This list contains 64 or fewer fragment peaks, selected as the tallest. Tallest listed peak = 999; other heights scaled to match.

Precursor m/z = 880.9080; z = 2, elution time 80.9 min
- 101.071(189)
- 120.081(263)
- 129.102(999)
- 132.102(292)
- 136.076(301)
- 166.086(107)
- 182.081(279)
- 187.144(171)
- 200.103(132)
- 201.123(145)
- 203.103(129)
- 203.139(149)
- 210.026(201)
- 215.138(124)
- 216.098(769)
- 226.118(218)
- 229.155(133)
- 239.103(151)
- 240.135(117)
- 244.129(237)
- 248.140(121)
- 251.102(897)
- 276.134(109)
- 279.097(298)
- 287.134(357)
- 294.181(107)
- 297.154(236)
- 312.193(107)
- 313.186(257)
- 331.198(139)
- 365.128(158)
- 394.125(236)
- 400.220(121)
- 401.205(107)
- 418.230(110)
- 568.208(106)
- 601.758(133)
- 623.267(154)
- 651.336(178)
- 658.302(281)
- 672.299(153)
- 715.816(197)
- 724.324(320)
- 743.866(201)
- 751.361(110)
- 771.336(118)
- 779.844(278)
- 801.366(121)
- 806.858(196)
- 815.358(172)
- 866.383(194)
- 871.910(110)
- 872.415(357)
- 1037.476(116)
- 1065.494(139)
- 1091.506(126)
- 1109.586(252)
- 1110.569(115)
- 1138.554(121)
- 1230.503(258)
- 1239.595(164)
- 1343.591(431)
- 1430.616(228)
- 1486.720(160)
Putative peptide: DYDKTKDC[+57.0215]GFLSQAL
Conf.: 99%
Alternatives: none
PTMs: carbamidomethylation on C8
Molecular formula: C76H117N19O27S
Monoisotopic mass: 1759.8087 Da
Error: -4.1 ppm
Matched intensity: 58%
Protein match: Disks large homolog 4 (DLG4, P78352)
Protein's organism: Homo sapiens
Annotated peaks: 251.102 a2; 216.098 int. SQ; 1343.591 b11; 287.134 int. SQA; 136.076 immonium Y; 279.097 b2; 132.102 y1; 779.844 b13^2; 120.081 immonium F; 1230.503 b10; 313.186 y3-H2O; 244.129 int. DK; 394.125 b3; 1430.616 b12; 715.816 b12^2; 806.858 b14-NH3^2; 866.383 b7; 101.071 immonium Q; 815.358 b14^2; 1239.595 y11; 365.128 int. C[+57.0215]GF; 623.267 b5; 672.299 b11^2; 203.139 y2; 201.123 int. LS; 331.198 y3; 200.103 int. QA; 1138.554 y10; 400.220 y4-H2O; 771.336 b13-NH3^2; 418.230 y4; 751.361 b6; 871.910 prec-H2O^2; 401.205 y4-NH3

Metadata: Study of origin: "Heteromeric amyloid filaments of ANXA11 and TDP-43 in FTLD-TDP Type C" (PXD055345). This one is from Homo sapiens. Recorded for this sample: material: prefrontal cortex, sarkosyl-insoluble filament extract; clinical group: FTLD-TDP type C; extract: sarkosyl-insoluble, chymotrypsin digest; fraction: 2. Digestion was done with chymotrypsin. Run on Q Exactive Plus, fragmented with HCD.